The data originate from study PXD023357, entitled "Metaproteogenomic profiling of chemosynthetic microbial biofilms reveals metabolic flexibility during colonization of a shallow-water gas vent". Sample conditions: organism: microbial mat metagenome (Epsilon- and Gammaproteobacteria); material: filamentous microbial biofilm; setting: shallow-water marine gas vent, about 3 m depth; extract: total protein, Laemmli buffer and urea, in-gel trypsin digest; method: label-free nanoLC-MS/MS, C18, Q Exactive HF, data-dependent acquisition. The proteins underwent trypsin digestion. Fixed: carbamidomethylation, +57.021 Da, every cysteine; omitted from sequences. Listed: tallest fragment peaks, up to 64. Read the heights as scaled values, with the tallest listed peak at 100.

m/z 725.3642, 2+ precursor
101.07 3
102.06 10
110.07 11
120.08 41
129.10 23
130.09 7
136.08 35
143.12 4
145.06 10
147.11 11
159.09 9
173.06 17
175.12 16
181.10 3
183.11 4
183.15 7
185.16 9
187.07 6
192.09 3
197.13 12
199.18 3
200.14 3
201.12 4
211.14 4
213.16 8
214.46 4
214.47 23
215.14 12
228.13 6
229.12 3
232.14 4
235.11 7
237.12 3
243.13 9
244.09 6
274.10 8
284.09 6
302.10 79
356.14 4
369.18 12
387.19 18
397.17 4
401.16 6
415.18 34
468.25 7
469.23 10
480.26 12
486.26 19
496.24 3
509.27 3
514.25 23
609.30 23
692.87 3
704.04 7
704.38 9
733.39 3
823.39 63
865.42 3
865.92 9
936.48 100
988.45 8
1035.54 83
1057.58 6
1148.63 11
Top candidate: GDEIVIVDEFTGR (0.99)
Modified residues: none
Calculated mass: 1448.7147 Da
Error: -0.6 ppm
Share of listed intensity explained: 68%
Cleavages seen: 9 of 12
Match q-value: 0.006
Neutral mass: 1448.714 Da
Residues the ladder does not order: G1-D2, V7-D8, F10-T11
Peak annotations: 102.06 immonium E; 120.08 immonium F; 145.06 a2+; 173.06 b2+; 175.12 y1+; 185.16 int. IV-CO; 213.16 int. IV; 215.14 int. EI-CO; 232.14 y2+; 243.13 int. EI; 274.10 a3+; 284.09 b3-H2O+; 302.10 b3+; 387.19 a4+; 397.17 b4-H2O+; 415.18 b4+; 480.26 y4+; 486.26 a5+; 496.24 b5-H2O+; 509.27 y9-H2O++; 514.25 b5+; 609.30 y5+; 823.39 y7+; 936.48 y8+; 1035.54 y9+; 1148.63 y10+